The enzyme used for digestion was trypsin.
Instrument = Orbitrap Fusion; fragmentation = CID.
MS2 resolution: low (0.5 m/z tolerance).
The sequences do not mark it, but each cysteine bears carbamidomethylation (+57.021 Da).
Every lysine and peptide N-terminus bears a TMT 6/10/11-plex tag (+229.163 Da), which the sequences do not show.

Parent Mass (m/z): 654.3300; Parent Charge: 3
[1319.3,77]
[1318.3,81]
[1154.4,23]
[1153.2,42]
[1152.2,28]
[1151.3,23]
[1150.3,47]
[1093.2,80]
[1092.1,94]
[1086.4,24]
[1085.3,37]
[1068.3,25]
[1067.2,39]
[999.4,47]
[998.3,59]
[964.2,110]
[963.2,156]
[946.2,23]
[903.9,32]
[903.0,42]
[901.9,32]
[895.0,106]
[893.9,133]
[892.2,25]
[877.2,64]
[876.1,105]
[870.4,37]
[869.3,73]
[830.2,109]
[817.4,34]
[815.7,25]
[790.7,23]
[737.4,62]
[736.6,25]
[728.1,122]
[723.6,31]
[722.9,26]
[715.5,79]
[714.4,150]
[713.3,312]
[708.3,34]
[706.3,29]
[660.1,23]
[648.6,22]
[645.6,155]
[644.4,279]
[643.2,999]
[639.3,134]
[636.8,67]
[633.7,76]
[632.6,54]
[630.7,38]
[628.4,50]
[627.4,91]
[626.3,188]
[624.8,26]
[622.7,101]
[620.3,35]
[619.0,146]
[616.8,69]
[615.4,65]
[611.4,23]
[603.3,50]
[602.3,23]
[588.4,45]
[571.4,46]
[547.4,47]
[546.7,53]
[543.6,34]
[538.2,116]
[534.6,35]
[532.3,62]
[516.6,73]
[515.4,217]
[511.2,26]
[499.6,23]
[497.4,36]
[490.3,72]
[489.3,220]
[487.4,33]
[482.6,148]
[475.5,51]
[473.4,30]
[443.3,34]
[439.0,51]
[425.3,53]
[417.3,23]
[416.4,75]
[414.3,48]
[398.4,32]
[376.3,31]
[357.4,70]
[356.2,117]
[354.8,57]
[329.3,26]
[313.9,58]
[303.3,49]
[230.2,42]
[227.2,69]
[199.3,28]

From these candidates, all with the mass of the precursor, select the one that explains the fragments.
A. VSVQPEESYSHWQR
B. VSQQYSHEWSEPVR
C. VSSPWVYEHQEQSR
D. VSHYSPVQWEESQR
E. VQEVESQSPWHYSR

The answer is A.

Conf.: 0.99
Labelled peaks: b4 643.2; y5 713.3; b4 13C 644.4; y3 489.3; b3 515.4; y4 or b4-NH3 626.3; y7 963.2; y5 13C 714.4; y7^2+ 482.6; b13^2+ 893.9; b11-NH3^2+ or b11-H2O^2+ 728.1; y8-NH3^2+ or y8-H2O^2+ 538.2; y7 13C 964.2; b12^2+ 830.2; y6 876.1; y8 1092.1; y10 1318.3; y8 13C 1093.2; y10 13C 1319.3; b6 869.3; y3 13C 490.3; y6 13C 877.2; b7 998.3; y8^2+ 546.7; b7 13C 999.4; b8 1085.3; b6 13C 870.4; y11^2+ 723.6; b8 13C 1086.4